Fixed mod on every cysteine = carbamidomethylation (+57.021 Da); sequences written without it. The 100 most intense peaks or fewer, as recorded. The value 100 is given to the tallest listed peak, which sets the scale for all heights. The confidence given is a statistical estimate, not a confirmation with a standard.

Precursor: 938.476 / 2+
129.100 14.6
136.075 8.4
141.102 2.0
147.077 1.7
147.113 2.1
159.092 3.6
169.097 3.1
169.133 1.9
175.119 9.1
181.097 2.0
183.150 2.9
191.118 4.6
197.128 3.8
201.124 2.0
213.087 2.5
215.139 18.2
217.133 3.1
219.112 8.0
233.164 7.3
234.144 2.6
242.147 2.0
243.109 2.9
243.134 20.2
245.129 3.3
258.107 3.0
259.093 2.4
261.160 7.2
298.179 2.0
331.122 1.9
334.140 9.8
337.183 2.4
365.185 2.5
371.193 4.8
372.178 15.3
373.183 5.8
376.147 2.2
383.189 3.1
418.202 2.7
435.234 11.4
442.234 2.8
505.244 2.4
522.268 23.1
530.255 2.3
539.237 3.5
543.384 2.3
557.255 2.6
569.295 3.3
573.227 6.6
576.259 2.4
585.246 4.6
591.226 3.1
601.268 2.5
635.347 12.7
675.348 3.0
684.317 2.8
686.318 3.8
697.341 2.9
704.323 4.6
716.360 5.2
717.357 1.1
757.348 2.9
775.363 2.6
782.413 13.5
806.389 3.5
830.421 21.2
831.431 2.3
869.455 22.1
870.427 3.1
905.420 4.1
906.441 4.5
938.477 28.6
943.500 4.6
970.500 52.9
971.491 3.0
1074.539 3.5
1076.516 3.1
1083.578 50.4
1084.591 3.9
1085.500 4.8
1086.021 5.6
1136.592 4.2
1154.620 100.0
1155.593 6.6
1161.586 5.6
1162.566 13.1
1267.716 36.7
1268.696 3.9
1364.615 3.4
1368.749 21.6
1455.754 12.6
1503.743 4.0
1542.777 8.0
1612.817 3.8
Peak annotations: y1 175.119, y3 435.234, y4 522.268, y5 635.347, y6 782.413, y7 869.455, y8 970.500, y9 1083.578, y10 1154.620, y11 1267.716, y12 1368.749, b2 219.112, b3 334.140, b9 906.441, y3-NH3 418.202, y4-NH3 505.244, y10-H2O 1136.592, y10-NH3(2+) 569.295, b7-H2O 704.323, b8-H2O 775.363, b11-H2O 1076.516, a2 191.118, precursor(2+) 938.477, int. TI-H2O 197.128, int. IS 201.124, int. TI 215.139, int. FI-CO 233.164, int. FI 261.160, immonium Y 136.075, y9 iso1 1084.591
Leading candidate: FADSSTIALTSFISPYR
Reliability: 0.99
Modifications: none; Formula: C86H130N20O27; Calculated mass: 1874.9414 Da; Backbone bonds with an ion: 13 of 16; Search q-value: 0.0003; Source protein: Adenylyl-sulfate kinase (SMACR_08456, A0A8S8ZC33); Location: 92-108; Species: Sordaria macrospora; Cleavage: one end was not made by the enzyme

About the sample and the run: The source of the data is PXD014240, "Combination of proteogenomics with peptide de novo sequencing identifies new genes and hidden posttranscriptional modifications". The sample was sourced from Sordaria macrospora. The sample: strain: R19027 (wild type); genotype: wild type; genome: PRJNA391581; material: mycelium; time: 7 days; medium: BMM liquid medium; method: trypsin digestion, pH 8. Peptides were generated by digestion with trypsin.